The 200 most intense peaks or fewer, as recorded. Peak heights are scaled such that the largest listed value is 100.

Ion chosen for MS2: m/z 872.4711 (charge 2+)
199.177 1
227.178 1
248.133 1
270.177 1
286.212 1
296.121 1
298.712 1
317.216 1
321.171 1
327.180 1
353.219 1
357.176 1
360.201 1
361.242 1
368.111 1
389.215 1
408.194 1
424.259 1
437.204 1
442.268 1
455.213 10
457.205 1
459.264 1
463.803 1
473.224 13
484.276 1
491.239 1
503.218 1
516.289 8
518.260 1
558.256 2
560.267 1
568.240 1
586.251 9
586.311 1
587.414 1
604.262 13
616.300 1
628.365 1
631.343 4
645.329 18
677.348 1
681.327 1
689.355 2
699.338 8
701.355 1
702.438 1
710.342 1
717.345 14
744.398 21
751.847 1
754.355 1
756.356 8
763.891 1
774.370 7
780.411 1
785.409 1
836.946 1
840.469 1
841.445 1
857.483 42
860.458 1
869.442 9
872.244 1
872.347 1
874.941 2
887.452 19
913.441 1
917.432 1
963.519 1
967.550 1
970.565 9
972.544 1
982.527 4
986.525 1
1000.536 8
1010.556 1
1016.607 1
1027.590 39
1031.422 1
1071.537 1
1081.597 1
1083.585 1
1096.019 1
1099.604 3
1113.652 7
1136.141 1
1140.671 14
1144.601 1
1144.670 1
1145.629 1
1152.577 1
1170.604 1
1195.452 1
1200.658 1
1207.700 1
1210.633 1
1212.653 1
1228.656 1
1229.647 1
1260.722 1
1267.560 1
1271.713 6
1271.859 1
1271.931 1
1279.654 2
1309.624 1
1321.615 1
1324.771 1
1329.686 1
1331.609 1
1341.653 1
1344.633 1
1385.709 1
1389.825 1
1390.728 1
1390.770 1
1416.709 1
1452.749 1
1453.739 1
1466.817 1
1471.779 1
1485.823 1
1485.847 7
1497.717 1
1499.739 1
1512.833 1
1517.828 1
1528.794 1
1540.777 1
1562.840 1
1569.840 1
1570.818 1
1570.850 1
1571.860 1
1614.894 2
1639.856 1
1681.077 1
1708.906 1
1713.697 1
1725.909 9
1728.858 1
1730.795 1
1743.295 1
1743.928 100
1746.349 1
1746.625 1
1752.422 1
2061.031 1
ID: EEK[+86.0368]MLGILVENQVR 90%
Mods: hydroxyisobutyrylation on K3 | Calculated mass: 1742.9237 Da | Mass error: +2.3 ppm | Intensity explained: 82% | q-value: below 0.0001 | Taxon: Mus musculus | Measured neutral mass: 1742.928 Da | Residues the ladder does not order: N11-V13
Annotation: 516.289 y4+, 645.329 y5+ +E, 744.398 y6+ +V, 857.483 y7+ +L, 970.565 y8+ +I, 1027.590 y9+ +G, 1140.671 y10+ +L, 1271.713 y11+ +M, 1485.847 y12+ +K[+86.0368], 1614.894 y13+ +E, 473.224 b3+ +EEK[+86.0368], 604.262 b4+ +M, 717.345 b5+ +L, 774.370 b6+ +G, 887.452 b7+ +I, 1000.536 b8+ +L, 1099.604 b9+ +V, 1228.656 b10+ +E, 785.409 b13++ +NQV, 1010.556 y9-NH3+, 455.213 b3-H2O+, 586.251 b4-H2O+, 699.338 b5-H2O+, 756.356 b6-H2O+, 869.442 b7-H2O+, 982.527 b8-H2O+, 1081.597 b9-H2O+, 1210.633 b10-H2O+, 1452.749 b12-H2O+, 689.355 a5+, 972.544 a8+, 1200.658 a10+, 1743.928 p+, 459.264 int(K[+86.0368]ML)

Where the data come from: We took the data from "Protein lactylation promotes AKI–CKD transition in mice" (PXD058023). Material from Mus musculus was analysed. The study asks whether protein lactylation drives the transition from acute kidney injury to chronic kidney disease in mice. Severe and moderate ischemic AKI models (35 or 25 min bilateral renal ischemia) were compared, and the lactylome of kidney tissue was profiled over time after injury. The sample: material: kidney. enzyme=trypsin. These spectra were measured on timsTOF Pro. The software merged each recognised isotope cluster into one peak at charge 1.